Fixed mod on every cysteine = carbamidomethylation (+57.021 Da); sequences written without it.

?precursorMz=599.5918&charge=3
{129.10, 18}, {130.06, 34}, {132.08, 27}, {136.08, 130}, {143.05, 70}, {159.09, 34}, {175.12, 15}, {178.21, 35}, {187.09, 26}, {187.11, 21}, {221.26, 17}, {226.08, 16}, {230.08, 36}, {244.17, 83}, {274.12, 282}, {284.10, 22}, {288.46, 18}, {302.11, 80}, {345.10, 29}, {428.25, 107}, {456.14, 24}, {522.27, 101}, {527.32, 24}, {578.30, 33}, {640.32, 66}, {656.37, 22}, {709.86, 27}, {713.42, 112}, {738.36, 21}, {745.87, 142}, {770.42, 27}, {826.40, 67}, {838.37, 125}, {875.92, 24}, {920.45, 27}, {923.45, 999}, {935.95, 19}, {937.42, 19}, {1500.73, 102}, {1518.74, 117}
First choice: DWENDDVPWEQHAR (confidence 90%)
Chemical formula: C78H105N23O27; Theoretical neutral mass: 1795.7550 Da; Mass error: -0.8 ppm; Share of listed intensity explained: 51%; Order not fixed by the main ion series: D1-W2, E3-V7, E10-A13
Peak labels:
m/z 923.45: y7
m/z 274.12: a2
m/z 302.11: b2
m/z 826.40: y6
m/z 640.32: y5
m/z 230.08: int. ND
m/z 159.09: imm W
m/z 345.10: int. NDD
m/z 284.10: b2-H2O
m/z 175.12: y1

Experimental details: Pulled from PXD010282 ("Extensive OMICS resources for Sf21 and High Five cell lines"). Species listed for the study: Spodoptera frugiperda and Trichoplusia ni. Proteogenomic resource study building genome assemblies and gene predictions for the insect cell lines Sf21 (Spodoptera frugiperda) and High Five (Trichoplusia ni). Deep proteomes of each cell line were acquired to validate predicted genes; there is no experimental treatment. Recorded for this sample: strain: High Five; material: cells; extract: tryptic peptides, high pH reversed-phase prefractionated; method: MaxQuant Andromeda peak list, HCD FTMS. The digest was prepared with trypsin. Charge deconvolution was applied to those fragments whose charge was readable.